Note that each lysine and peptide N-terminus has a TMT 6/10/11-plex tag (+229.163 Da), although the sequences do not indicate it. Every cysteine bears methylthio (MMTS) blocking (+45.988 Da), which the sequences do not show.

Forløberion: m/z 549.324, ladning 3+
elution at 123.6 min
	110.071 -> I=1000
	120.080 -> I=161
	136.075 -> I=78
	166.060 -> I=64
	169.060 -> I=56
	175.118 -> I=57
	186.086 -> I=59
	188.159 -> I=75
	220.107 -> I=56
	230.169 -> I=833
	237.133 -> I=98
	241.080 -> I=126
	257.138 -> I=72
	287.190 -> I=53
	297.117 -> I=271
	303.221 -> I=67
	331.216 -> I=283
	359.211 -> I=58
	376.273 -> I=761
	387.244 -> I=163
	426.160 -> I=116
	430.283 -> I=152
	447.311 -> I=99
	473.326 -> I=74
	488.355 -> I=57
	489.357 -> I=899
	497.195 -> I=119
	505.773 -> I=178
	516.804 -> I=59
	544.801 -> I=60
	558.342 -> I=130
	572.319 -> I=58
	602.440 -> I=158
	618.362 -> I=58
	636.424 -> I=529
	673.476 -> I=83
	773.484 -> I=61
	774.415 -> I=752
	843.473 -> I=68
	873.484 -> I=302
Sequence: TVQTDVHFLK
ID confidence: 0.99
Modifications: only the fixed ones; Calculated mass: 1644.9605 Da; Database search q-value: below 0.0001; Residues whose order the peaks leave open: T4-D5
Assignments:
	110.071 -> I=1000 (imm. H)
	120.080 -> I=161 (imm. F)
	136.075 -> I=78 (n/a)
	166.060 -> I=64 (n/a)
	169.060 -> I=56 (n/a)
	175.118 -> I=57 (n/a)
	186.086 -> I=59 (n/a)
	188.159 -> I=75 (n/a)
	220.107 -> I=56 (n/a)
	230.169 -> I=833 (intact tag)
	237.133 -> I=98 (internal VH)
	241.080 -> I=126 (n/a)
	257.138 -> I=72 (n/a)
	287.190 -> I=53 (n/a)
	297.117 -> I=271 (n/a)
	303.221 -> I=67 (a1)
	331.216 -> I=283 (b1)
	359.211 -> I=58 (n/a)
	376.273 -> I=761 (y1)
	387.244 -> I=163 (y4^2+)
	426.160 -> I=116 (n/a)
	430.283 -> I=152 (b2)
	447.311 -> I=99 (n/a)
	473.326 -> I=74 (n/a)
	488.355 -> I=57 (n/a)
	489.357 -> I=899 (y2)
	497.195 -> I=119 (n/a)
	505.773 -> I=178 (b7^2+)
	516.804 -> I=59 (n/a)
	544.801 -> I=60 (n/a)
	558.342 -> I=130 (b3)
	572.319 -> I=58 (n/a)
	602.440 -> I=158 (n/a)
	618.362 -> I=58 (n/a)
	636.424 -> I=529 (y3)
	673.476 -> I=83 (n/a)
	773.484 -> I=61 (y4)
	774.415 -> I=752 (b5)
	843.473 -> I=68 (n/a)
	873.484 -> I=302 (b6)

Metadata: The study covers Mus musculus and Rattus norvegicus. Cleaved with trypsin. The measurements were made on Q Exactive HF.